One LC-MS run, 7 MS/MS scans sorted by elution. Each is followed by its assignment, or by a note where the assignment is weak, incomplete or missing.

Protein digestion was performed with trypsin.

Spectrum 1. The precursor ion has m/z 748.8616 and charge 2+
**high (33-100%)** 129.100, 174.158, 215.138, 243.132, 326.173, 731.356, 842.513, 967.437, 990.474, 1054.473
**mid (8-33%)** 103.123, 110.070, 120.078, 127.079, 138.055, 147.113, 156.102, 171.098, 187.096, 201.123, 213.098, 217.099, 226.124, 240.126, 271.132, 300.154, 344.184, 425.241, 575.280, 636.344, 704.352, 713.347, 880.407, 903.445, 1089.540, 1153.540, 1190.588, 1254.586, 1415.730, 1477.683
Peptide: IETVSSEDLM[Oxidation]ASAK [99%]
Fragment annotation:
147.113 → y1
636.344 → y6
880.407 → y8
967.437 → y9
1054.473 → y10
1153.540 → y11
1254.586 → y12
243.132 → b2
344.184 → b3
129.100 → y1-H2O
201.123 → y2-NH3
903.445 → y9-CH4SO
990.474 → y10-CH4SO
1089.540 → y11-CH4SO
1190.588 → y12-CH4SO
326.173 → b3-H2O
425.241 → b4-H2O
215.138 → a2

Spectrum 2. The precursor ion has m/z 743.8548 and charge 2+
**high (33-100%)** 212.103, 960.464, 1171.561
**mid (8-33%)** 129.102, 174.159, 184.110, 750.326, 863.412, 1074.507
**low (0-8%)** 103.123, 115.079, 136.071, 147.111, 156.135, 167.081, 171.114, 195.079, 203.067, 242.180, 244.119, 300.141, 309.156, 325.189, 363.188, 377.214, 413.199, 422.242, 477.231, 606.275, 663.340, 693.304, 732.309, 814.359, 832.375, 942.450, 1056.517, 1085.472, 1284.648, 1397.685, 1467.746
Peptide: no confident match

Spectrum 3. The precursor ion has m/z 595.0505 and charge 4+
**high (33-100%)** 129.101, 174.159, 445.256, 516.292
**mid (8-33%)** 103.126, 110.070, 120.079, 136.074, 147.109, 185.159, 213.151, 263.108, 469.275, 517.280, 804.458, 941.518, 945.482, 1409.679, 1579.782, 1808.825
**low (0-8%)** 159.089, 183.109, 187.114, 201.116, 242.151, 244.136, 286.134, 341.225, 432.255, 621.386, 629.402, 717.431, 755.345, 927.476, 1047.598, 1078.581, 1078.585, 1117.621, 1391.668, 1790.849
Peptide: LVGVEAGGDGIDTDHHSATLTVGR [90%]
Fragment annotation:
432.255 → y4
717.431 → y7
804.458 → y8
941.518 → y9
1078.581 → y10
1409.679 → y13
1579.782 → y15
1808.825 → y18
1391.668 → y13-H2O
1790.849 → y18-H2O
110.070 → imm H

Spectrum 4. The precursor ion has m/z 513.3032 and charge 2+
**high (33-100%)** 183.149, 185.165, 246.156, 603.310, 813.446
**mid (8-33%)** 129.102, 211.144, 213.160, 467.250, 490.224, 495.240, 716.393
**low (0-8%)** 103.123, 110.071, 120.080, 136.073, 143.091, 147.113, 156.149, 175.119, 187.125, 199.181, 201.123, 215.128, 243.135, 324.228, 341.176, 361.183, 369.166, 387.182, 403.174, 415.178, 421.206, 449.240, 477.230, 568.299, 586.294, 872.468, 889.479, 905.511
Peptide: VIPIIEDAR [99%]
Fragment annotation:
175.119 → y1
246.156 → y2
361.183 → y3
490.224 → y4
603.310 → y5
716.393 → y6
813.446 → y7
213.160 → b2
185.165 → a2
183.149 → int(IP-CO)
211.144 → int(IP)
243.135 → int(IE)
324.228 → int(IPI)
568.299 → int(PIIED)

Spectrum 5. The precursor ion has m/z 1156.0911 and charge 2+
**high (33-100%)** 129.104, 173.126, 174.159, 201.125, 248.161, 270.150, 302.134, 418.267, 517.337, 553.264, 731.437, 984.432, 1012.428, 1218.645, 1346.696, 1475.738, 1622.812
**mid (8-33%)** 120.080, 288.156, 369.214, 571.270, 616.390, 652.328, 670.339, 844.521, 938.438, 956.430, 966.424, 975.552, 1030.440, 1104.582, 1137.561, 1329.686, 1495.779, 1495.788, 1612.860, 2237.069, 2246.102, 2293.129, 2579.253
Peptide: TVSVDSVFEQNEMIDVVAVTK picked at isotope +1 [90%]
Fragment annotation:
248.161 → y2
418.267 → y4
517.337 → y5
731.437 → y7
844.521 → y8
975.552 → y9
1104.582 → y10
1218.645 → y11
1346.696 → y12
1475.738 → y13
1622.812 → y14
201.125 → b2
288.156 → b3
129.104 → y1-H2O
1329.686 → y12-NH3
270.150 → b3-H2O
369.214 → b4-H2O
571.270 → b6-H2O
670.339 → b7-H2O
173.126 → a2
302.134 → int(SVD)
120.080 → imm F

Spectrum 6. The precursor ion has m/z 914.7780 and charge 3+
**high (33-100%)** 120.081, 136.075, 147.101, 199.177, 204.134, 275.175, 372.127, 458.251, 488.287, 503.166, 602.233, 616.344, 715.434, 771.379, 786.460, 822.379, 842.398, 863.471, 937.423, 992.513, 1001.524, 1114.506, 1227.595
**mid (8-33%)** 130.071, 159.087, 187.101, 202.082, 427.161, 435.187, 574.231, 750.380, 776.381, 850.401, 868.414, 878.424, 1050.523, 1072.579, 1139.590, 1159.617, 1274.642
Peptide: ILN[Deamidated]GFAFVEFEEADSASQAVQNVAGK [75%]; something unlisted [25%]
Fragment annotation:
204.134 → y2
275.175 → y3
488.287 → y5
616.344 → y6
786.460 → y8
1072.579 → y11
1159.617 → y12
1274.642 → y13
863.471 → b8
992.513 → b9
1139.590 → b10
120.081 → imm F

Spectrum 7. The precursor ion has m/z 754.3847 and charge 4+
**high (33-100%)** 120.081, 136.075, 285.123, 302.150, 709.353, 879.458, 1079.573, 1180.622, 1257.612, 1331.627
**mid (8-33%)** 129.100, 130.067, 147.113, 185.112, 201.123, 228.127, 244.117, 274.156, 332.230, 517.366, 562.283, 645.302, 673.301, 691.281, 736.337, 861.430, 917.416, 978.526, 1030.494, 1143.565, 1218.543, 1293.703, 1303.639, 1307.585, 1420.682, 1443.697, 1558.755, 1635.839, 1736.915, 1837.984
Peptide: VW[Oxidation]LSFTHDTDILNYLTTVGLFDDGKK [75%]; something unlisted [25%]
Fragment annotation:
147.113 → y1
332.230 → y3
562.283 → y5
709.353 → y6
879.458 → y8
978.526 → y9
1079.573 → y10
1180.622 → y11
1293.703 → y12
302.150 → b2
1218.543 → b10
1331.627 → b11
1558.755 → b13
274.156 → a2
1303.639 → a11
201.123 → int(LS)
120.081 → imm F
136.075 → imm Y